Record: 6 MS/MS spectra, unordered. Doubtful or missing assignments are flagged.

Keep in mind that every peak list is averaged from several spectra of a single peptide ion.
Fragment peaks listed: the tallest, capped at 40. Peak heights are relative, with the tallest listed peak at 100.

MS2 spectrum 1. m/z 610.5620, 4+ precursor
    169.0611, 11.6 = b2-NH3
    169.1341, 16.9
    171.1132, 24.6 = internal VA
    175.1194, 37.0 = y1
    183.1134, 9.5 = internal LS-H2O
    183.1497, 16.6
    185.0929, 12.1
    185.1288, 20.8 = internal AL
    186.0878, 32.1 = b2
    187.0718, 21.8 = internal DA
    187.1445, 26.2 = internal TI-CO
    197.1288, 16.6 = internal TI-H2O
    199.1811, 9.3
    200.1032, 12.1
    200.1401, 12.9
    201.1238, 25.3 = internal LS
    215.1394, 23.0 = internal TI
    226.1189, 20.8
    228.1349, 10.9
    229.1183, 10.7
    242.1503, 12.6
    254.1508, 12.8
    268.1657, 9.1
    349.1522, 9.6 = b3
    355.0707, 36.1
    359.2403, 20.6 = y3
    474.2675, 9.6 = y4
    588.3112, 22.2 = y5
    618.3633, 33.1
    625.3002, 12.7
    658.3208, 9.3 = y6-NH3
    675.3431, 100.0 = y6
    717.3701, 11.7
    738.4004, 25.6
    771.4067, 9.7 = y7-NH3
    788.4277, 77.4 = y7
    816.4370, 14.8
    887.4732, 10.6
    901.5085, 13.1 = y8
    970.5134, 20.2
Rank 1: ANYSN[Deamidated]PPAHGASVVATILSNDALR [fairly high, 85%]
Matched intensity: 62%
Source protein: Aspartate aminotransferase (aspC, P00509)
Order not shown by the fragments: A1-N2, S4-T16, A22-L23

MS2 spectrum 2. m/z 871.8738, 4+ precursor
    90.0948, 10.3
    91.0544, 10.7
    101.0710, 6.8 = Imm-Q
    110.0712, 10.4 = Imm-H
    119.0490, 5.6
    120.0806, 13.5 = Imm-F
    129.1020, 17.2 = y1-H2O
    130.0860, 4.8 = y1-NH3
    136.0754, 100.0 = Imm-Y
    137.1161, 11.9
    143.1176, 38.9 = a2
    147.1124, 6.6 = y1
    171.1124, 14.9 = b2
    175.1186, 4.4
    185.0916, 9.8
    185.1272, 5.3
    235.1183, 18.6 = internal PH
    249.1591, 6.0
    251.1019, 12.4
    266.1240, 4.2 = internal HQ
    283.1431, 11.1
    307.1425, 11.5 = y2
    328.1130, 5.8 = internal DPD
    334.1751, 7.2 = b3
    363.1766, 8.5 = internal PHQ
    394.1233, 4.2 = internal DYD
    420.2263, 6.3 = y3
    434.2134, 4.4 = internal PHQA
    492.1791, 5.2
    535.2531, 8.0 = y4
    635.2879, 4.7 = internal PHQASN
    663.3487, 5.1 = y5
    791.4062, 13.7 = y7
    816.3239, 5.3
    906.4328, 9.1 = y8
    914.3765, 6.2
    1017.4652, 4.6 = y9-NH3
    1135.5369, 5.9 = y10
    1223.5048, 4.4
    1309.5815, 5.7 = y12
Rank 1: AVYFPHQASNYDPDYDYECATQDGAKDLC[Carbamidomethyl]K [fairly high, 90%]
Matched intensity: 76%
Source protein: Outer membrane protein assembly factor BamA (bamA, P0A940)
Order not shown by the fragments: A1-V2, F4-E18, C19-A20, T21-Q22, G24-A25

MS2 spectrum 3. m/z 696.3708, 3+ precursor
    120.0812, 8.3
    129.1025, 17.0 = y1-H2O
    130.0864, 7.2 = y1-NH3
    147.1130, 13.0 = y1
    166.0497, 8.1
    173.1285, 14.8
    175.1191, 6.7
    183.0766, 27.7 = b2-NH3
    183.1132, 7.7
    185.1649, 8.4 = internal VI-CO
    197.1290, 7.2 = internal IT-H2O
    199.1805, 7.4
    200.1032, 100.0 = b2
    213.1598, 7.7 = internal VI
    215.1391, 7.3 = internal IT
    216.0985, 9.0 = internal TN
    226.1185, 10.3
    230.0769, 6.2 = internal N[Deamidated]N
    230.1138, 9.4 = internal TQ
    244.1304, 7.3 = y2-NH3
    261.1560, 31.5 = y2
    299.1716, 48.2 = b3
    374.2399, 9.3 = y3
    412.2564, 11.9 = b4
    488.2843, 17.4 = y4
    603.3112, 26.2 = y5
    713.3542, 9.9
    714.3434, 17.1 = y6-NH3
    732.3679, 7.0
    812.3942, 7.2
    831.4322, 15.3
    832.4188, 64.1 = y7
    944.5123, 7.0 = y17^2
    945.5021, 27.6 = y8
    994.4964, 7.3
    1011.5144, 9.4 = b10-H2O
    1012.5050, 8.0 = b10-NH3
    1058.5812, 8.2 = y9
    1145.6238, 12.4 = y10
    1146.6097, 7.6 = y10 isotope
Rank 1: AQVIN[Deamidated]TNSLSLITQN[Deamidated]NINK [low, 50%]; alternatively AQVINTN[Deamidated]SLSLITQN[Deamidated]NINK [low, 45%]
The peaks do not settle the modification site.
Source protein: Flagellin (fliC, P04949)

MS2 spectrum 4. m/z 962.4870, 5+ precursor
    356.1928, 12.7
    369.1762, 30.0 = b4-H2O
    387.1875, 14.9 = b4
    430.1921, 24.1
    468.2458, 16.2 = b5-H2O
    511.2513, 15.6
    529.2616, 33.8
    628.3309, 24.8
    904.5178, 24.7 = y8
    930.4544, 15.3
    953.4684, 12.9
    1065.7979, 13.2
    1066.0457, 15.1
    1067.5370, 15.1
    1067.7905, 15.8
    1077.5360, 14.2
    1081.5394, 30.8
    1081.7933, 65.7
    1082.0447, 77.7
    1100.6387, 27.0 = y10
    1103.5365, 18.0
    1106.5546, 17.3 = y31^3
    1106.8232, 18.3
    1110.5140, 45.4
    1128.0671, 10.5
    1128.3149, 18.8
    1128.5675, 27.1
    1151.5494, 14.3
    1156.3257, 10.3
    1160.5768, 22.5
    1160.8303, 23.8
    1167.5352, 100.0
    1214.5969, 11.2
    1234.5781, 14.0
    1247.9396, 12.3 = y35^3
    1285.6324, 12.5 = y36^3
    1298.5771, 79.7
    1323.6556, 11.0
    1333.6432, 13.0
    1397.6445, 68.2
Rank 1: AVESVGGQLLITADHGNAEQM[Oxidation]RDPATGQAHTAHTNLPVPLIYVGDK [low, 60%]

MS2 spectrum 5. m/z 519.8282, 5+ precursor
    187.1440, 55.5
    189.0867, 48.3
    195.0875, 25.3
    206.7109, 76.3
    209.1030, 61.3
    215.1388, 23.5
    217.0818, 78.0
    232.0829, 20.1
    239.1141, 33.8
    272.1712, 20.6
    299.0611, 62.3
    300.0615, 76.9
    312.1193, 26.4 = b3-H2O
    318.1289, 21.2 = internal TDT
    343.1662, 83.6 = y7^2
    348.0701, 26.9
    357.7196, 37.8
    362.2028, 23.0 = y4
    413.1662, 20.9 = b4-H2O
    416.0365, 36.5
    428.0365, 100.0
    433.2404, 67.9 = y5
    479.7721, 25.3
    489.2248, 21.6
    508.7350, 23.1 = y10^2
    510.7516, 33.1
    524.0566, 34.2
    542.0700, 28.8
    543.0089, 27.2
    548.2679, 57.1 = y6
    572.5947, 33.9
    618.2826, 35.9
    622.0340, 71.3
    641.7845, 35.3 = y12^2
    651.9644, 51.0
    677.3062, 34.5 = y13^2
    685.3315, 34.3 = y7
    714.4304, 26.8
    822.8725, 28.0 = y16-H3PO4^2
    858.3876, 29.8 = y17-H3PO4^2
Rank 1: [Acetyl]-ATDTLTHAT[Phospho]AHAHEHGHHDAGGTK [low, 45%]; alternatively [Acetyl]-ATDT[Phospho]LTHATAHAHEHGHHDAGGTK [very low, 20%]; alternatively [Acetyl]-AT[Phospho]DTLTHATAHAHEHGHHDAGGTK [very low, 20%]; alternatively [Acetyl]-ATDTLT[Phospho]HATAHAHEHGHHDAGGTK [very low, 5%]
The peaks do not settle the modification site.
Source protein: Cytochrome bo(3) ubiquinol oxidase subunit 3 (cyoC, P0ABJ3)

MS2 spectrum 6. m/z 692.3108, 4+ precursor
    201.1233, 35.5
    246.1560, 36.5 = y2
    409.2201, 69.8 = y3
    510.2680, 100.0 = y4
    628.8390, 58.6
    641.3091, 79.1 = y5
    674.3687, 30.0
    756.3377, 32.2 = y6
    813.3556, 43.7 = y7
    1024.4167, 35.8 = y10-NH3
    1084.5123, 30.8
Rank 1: AVGLHYFSKGN[Deamidated]GENSYGGNGDMTYAR [very low, 30%]; alternatively AVGLHYFSKGNGENSYGGN[Deamidated]GDMTYAR [very low, 25%]; alternatively AVGLHYFSKGNGEN[Deamidated]SYGGNGDMTYAR [very low, 5%]
The peaks do not settle the modification site.

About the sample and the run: The biological material was derived from Escherichia coli. The peptide ions were fragmented by HCD.